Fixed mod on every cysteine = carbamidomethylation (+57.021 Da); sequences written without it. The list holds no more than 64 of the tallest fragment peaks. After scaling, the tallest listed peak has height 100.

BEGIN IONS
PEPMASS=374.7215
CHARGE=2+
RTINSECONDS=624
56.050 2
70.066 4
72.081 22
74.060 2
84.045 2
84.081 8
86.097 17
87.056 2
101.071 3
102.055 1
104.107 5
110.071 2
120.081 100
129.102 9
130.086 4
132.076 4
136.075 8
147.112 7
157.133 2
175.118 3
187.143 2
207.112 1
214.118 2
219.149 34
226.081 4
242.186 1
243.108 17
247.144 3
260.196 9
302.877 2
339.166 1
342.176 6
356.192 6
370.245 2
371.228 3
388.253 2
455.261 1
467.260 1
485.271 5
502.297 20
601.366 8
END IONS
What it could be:
1. [Delta:H(2)C(2)]-GLPGPPGK, 40%
2. none of these, 60%
Peaks accounted for: 86.097 = L/I immonium | 129.102 = y1-H2O | 84.081 = K-NH3 immonium | 147.112 = y1 | 70.066 = P immonium | 130.086 = y1-NH3 | 84.045 = b1 | 56.050 = a1 | 455.261 = y5

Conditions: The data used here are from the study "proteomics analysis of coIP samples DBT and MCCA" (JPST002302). Organism(s): Mus musculus. enzyme=trypsin. Data were collected with HCD fragmentation on Q Exactive.